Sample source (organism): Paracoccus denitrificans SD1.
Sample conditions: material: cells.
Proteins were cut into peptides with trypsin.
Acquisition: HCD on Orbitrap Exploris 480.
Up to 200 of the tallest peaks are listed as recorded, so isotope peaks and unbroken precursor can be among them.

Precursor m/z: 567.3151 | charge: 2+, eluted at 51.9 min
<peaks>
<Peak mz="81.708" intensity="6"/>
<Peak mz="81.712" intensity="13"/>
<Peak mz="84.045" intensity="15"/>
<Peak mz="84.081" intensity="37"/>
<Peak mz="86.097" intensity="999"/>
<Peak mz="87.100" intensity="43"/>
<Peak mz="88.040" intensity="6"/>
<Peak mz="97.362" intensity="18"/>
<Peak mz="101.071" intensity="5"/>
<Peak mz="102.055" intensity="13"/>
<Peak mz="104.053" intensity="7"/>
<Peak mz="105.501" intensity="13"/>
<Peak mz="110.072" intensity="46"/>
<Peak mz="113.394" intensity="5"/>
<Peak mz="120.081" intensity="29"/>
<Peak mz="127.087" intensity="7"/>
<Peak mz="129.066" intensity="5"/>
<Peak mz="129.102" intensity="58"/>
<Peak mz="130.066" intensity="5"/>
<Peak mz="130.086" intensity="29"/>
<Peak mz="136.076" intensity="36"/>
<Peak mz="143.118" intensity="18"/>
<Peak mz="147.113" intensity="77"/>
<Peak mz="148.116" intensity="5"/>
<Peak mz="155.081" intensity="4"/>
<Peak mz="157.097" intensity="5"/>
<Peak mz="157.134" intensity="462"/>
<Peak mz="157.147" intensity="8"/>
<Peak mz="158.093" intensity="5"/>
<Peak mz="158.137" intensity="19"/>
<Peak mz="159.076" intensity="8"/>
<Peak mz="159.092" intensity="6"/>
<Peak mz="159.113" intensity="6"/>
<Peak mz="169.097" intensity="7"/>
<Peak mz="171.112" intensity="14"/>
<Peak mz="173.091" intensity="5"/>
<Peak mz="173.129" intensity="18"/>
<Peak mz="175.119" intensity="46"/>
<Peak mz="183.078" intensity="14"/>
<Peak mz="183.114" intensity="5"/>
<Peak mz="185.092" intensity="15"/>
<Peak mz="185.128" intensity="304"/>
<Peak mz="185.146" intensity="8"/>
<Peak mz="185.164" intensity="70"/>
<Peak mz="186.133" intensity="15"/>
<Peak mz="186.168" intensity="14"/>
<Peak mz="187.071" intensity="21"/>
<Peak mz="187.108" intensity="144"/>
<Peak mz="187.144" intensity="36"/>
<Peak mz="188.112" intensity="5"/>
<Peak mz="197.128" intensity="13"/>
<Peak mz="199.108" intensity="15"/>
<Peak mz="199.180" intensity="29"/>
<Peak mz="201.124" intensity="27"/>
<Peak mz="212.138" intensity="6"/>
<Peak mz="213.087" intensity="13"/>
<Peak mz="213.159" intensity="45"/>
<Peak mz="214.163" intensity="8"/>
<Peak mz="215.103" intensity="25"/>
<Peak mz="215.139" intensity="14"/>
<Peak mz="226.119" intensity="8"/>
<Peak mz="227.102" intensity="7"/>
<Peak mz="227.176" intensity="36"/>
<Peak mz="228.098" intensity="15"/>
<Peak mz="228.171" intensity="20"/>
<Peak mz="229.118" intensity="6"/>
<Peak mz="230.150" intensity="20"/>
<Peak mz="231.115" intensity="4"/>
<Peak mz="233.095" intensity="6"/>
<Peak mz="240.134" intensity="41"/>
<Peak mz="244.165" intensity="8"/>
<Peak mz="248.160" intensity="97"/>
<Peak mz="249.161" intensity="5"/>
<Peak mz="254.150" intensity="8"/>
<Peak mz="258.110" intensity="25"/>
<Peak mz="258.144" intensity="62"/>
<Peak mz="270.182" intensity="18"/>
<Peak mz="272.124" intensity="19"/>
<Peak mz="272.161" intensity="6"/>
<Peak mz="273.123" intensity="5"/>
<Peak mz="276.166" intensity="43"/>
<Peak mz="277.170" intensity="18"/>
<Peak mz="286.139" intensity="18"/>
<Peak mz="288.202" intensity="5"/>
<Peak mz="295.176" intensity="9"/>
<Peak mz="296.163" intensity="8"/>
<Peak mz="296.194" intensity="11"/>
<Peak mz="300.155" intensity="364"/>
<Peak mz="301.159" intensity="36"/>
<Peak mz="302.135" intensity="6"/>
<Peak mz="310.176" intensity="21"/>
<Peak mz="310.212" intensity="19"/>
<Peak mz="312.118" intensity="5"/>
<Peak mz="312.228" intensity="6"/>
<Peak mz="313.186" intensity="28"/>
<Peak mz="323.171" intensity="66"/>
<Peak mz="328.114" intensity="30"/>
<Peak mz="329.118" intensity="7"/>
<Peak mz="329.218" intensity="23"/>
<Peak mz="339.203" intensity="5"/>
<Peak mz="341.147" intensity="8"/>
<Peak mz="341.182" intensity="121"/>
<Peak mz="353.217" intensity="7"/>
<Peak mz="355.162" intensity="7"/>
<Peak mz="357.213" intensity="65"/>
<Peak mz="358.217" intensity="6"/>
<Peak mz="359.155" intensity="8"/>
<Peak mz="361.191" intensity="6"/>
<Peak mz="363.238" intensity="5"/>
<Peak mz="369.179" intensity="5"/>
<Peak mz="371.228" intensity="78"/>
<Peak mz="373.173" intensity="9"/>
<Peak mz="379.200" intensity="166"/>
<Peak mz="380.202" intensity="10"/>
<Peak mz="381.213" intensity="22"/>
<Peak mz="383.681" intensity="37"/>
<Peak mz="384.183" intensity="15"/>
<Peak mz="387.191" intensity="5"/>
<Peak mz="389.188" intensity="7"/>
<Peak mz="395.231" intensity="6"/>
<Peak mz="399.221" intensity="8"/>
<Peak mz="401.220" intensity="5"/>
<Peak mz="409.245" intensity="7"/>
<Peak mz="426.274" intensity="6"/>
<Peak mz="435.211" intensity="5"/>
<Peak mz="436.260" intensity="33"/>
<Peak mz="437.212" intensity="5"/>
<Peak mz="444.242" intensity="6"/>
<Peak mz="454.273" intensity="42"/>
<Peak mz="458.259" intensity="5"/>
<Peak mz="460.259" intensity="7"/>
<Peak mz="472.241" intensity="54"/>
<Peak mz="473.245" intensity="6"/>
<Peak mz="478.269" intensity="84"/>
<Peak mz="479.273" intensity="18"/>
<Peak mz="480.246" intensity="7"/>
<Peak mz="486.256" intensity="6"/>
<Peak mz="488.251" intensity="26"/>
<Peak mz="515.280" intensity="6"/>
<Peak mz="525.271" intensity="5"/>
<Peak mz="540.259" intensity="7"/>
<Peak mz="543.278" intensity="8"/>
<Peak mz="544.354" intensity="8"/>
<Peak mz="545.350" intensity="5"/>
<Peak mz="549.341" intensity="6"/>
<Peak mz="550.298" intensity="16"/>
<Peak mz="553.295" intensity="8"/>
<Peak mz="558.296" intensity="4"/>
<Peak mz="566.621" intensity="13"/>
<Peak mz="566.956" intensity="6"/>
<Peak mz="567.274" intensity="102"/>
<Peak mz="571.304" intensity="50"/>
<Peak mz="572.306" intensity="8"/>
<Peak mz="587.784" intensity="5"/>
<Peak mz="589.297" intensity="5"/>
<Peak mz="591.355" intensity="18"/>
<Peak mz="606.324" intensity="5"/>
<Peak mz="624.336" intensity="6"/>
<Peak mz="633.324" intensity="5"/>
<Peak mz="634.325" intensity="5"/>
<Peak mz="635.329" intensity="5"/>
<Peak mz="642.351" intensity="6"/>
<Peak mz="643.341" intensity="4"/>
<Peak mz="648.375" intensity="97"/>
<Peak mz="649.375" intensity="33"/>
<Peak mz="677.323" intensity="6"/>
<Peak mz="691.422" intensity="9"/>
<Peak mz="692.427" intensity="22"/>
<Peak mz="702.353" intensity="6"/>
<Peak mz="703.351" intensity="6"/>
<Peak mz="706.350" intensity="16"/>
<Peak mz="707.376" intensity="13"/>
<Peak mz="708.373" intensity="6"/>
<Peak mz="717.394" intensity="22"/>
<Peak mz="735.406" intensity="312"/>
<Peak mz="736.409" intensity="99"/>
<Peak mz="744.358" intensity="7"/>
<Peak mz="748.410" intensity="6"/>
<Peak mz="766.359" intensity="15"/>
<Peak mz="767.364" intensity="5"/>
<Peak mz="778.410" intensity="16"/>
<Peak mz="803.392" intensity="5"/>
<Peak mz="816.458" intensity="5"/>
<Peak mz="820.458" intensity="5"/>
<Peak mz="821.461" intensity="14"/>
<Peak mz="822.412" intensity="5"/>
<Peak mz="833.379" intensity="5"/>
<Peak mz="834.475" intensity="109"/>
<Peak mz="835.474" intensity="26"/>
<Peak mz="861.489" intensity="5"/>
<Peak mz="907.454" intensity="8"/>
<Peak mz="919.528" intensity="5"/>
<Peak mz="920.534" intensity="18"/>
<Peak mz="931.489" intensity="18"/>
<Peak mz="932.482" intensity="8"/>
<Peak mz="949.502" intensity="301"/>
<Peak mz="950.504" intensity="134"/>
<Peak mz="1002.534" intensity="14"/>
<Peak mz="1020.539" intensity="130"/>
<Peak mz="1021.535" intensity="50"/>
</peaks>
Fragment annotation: {"86.097": "Imm-L/I", "157.134": "a2", "300.155": "b3", "735.406": "y7", "185.128": "b2", "949.502": "y9", "379.200": "y3", "187.108": "int VS", "950.504": "y9 isotope", "1020.539": "y10", "834.475": "y8", "736.409": "y7 isotope", "248.160": "y2", "648.375": "y6", "478.269": "y4", "371.228": "a4", "147.113": "y1", "185.164": "int LV-CO", "357.213": "int VSGL", "258.144": "int SGL", "129.102": "y1-H2O", "1021.535": "y10 isotope", "213.159": "int LV", "87.100": "Imm-L/I isotope", "240.134": "int SGL-H2O", "84.081": "Imm-K-NH3", "301.159": "b3 isotope", "649.375": "y6 isotope", "130.086": "y1-NH3", "835.474": "y8 isotope", "215.103": "int DV", "381.213": "b4-H2O", "717.394": "y7-H2O", "187.071": "int AD", "230.150": "y2-H2O", "158.137": "a2 isotope", "286.139": "int ADV", "270.182": "int GLV", "479.273": "y4 isotope", "591.355": "y5", "931.489": "y9-H2O", "143.118": "int GL-CO", "186.133": "b2 isotope", "186.168": "int LV-CO isotope", "171.112": "int GL", "1002.534": "y10-H2O", "380.202": "y3 isotope", "373.173": "int ADVS", "359.155": "int DVSG", "214.163": "int LV isotope", "159.076": "int AD-CO", "399.221": "b4", "543.278": "b6", "460.259": "y4-H2O", "104.053": "Imm-M", "169.097": "int VS-H2O", "361.191": "y3-H2O", "358.217": "int VSGL isotope", "88.040": "Imm-D", "159.113": "int VS-CO", "272.161": "a3", "486.256": "b5", "302.135": "int DVS", "233.095": "int MT", "515.280": "a6", "816.458": "y8-H2O", "249.161": "y2 isotope", "525.271": "b6-H2O", "458.259": "a5", "148.116": "y1 isotope", "188.112": "int VS isotope", "401.220": "int GLVM", "231.115": "int VM"}
Suggested sequence: LADVSGLVMTK
Confidence: confident
Could also be: n/a
Modified residues: none
Monoisotopic mass: 1132.6162 Da
Precursor mass error: -0.5 ppm
Share of listed intensity explained: 73%
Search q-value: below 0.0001
Protein: Signal recognition particle receptor FtsY (ftsY, A1B3C1)
Observed mass: 1132.616 Da